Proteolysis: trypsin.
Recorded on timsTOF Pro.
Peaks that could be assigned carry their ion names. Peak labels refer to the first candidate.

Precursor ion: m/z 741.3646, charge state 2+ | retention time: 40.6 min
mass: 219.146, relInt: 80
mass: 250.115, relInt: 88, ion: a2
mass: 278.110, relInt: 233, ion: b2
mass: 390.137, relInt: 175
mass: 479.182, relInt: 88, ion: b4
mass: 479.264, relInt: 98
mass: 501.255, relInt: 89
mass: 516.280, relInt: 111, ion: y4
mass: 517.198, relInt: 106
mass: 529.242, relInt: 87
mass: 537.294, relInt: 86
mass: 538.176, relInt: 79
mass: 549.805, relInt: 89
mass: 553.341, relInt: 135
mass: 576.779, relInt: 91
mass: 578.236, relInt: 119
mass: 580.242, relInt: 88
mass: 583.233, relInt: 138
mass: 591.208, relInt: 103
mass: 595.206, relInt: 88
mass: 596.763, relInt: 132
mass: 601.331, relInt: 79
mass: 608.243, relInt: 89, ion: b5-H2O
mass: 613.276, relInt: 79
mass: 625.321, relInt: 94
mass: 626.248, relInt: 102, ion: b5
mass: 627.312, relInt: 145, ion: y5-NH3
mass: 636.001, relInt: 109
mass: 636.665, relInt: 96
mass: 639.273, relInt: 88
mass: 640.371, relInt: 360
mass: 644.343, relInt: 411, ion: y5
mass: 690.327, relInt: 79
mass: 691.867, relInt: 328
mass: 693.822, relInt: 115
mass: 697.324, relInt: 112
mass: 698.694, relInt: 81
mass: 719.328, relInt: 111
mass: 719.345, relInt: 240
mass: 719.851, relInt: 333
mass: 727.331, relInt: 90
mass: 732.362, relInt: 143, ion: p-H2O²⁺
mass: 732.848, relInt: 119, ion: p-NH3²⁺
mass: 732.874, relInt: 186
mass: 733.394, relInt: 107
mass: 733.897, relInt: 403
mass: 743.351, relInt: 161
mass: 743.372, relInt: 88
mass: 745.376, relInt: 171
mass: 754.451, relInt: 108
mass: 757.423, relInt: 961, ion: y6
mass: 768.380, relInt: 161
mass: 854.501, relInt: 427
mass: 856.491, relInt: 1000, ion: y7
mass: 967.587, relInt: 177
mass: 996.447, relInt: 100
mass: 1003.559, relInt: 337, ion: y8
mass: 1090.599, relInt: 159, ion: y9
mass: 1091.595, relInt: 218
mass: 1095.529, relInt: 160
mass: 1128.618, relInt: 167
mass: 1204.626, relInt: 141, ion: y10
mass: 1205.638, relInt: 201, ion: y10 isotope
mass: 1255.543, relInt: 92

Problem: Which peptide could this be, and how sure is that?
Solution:
1) NYNSFVLQNLNR [0.90]

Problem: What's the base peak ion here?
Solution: It is y7 at m/z 856.491: the last 7 residues (VLQNLNR), charge 1+.

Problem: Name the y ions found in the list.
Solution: y4, y5, y6, y7, y8, y9 and y10.